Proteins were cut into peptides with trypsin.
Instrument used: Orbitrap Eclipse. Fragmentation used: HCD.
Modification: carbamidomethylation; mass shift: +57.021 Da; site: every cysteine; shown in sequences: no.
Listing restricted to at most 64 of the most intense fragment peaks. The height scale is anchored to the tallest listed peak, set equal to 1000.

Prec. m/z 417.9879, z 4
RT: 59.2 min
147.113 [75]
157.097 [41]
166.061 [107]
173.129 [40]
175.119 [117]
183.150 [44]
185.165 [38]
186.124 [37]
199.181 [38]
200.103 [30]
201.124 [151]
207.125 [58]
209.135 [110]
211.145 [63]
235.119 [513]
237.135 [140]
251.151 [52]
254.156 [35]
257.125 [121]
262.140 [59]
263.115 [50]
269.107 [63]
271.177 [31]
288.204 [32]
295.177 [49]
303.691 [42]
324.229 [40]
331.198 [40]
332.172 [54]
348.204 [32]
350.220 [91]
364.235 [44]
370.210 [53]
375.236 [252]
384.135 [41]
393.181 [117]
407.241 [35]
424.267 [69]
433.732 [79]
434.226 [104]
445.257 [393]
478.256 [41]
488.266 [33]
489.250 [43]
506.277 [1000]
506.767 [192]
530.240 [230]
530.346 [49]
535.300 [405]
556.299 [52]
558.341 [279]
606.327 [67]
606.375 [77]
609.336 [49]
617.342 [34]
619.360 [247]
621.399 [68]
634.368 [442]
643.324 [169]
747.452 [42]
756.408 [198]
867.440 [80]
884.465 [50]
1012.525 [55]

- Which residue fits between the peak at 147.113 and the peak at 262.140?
  The two peaks differ by 115.027; this matches aspartate (D), residue mass 115.027.

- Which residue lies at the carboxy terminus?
  Lysine, symbol K.

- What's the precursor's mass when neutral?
  1667.922 Da = 4 × (m/z − 1.00728).

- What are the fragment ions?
  - 147.11: y1
- 207.13: a2
- 235.12: b2
- 257.13: internal-GAQ
- 262.14: y2
- 324.23: internal-PLI
- 332.17: b3
- 348.20: internal-HPL
- 364.24: internal-LIH
- 370.21: internal-GAQL
- 384.14: internal-HMD
- 393.18: y3
- 433.73: y7-H2O²⁺
- 434.23: y7-NH3²⁺
- 445.26: b4
- 478.26: y8²⁺
- 506.77: y9²⁺
- 530.24: y4
- 530.35: a5
- 556.30: y10²⁺
- 558.34: b5
- 643.32: y5
- 756.41: y6
- 867.44: y7-NH3
- 884.47: y7
- 1012.53: y9

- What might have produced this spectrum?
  {"PHPLIVGAQLIHMDK": 0.99}